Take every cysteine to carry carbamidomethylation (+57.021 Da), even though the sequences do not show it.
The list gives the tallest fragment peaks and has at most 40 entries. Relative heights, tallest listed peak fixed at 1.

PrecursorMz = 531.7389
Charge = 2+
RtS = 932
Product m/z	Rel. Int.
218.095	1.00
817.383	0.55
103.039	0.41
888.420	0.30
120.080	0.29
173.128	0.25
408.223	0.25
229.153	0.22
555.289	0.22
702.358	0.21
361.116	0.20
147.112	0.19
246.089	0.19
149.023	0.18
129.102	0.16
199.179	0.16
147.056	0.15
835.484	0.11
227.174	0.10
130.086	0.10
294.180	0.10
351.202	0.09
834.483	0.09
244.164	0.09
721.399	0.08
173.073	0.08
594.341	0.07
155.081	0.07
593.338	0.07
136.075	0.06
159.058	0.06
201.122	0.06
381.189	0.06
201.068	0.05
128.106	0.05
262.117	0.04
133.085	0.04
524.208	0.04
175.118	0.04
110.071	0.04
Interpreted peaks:
147.11 y1+ +K
294.18 y2+ +F
351.20 y3+ +G
408.22 y4+ +G
555.29 y5+ +F
702.36 y6+ +F
817.38 y7+ +D
888.42 y8+ +A
246.09 b2+ +(carb)-MA
361.12 b3+ +D
129.10 y1-H2O+
130.09 y1-NH3+
147.06 a1+
218.10 a2+
262.12 internal-FGG
120.08 imm(F)
ID: (carb)-MADFFGGFK (prob. 0.80)
Precursor neutral mass: 1061.463 Da

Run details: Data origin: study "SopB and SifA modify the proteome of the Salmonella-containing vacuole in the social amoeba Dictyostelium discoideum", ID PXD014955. Species in the dataset: Dictyostelium discoideum and Salmonella enterica subsp. enterica serovar Typhimurium str. 14028S. The study asks how the Salmonella Typhimurium effectors SopB and SifA remodel the Salmonella-containing vacuole in the amoeba Dictyostelium discoideum. Fractions enriched in the vacuoles were isolated from amoebae infected with wild-type, sopB or sifA bacteria and analysed by gel-fractionated shotgun proteomics. Sample conditions: fraction: gel slice 2. The sample was digested using trypsin. Acquisition details: instrument Q Exactive, fragmentation HCD.